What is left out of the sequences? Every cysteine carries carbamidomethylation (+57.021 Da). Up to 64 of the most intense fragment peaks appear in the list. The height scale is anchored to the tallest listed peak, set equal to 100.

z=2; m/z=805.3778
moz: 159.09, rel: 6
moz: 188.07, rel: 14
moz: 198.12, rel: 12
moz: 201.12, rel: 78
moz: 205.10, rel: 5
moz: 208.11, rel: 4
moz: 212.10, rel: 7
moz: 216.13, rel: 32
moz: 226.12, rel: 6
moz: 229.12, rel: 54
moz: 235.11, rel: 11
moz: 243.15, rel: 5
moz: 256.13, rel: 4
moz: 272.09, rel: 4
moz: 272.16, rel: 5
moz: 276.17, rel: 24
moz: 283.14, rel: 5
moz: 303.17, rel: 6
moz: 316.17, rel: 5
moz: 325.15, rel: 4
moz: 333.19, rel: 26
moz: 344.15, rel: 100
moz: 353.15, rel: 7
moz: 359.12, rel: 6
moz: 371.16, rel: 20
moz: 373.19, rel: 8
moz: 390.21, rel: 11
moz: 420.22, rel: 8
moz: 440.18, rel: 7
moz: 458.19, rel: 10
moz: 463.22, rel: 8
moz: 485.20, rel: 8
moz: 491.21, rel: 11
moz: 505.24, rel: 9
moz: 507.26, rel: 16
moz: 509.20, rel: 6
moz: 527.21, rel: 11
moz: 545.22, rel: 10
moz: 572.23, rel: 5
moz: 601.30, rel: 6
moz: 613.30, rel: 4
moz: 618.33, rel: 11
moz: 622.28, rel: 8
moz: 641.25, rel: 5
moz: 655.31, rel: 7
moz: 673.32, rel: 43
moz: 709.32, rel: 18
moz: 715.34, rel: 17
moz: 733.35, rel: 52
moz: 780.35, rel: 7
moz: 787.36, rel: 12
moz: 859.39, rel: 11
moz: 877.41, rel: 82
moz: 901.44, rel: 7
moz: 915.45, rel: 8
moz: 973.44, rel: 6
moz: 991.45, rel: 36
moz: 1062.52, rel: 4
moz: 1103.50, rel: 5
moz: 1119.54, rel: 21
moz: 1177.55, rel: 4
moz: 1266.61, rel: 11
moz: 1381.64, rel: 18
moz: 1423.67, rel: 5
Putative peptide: DLDFKNPASDSSKW (prob. 0.99)
Mods: none; Molecular formula: C71H104N18O25; Calculated mass: 1608.7420 Da; Precursor mass error: -0.6 ppm; Cleavages seen: 12 of 13; Protein match: Enolase (enol-1, Q27527); Protein positions: 258-271; Taxon: Caenorhabditis elegans; Measured neutral mass: 1608.741 Da; Residues whose order the peaks leave open: D1-L2
Peak labels: 159.09: W immonium; 198.12: int. SK-H2O; 201.12: a_2; 205.10: y_1; 212.10: int. NP; 216.13: int. SK; 229.12: b_2; 243.15: int. KN; 256.13: int. PAS; 276.17: int. FK; 283.14: int. NPA; 303.17: int. SSK; 316.17: y_2-NH3; 333.19: y_2; 344.15: b_3; 371.16: int. PASD; 390.21: int. FKN; 420.22: y_3; 458.19: int. PASDS; 463.22: a_4; 491.21: b_4; 505.24: int. DFKN; 507.26: y_4; 545.22: int. PASDSS; 601.30: b_5-H2O; 622.28: y_5; 709.32: y_6; 715.34: b_6-H2O; 733.35: b_6; 780.35: y_7; 859.39: y_8-H2O; 877.41: y_8; 901.44: b_8; 973.44: y_9-H2O; 991.45: y_9; 1103.50: b_10; 1119.54: y_10; 1266.61: y_11; 1381.64: y_12

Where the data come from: Sample source (organism): Caenorhabditis elegans. Recorded for this sample: strain: syp-4::ha(ie29); gfp::cosa-1(meIs8); genotype: HA-tagged SYP-4, GFP-tagged COSA-1; material: meiotic nuclei from germline; time: young adult (48 hours after L1); medium: peptone-enriched nematode growth medium with E. coli OP50; treatment: bait: anti-HA antibody (SYP-4::HA); extract: anti-HA immunoprecipitation, in-gel digestion. Digested with chymotrypsin.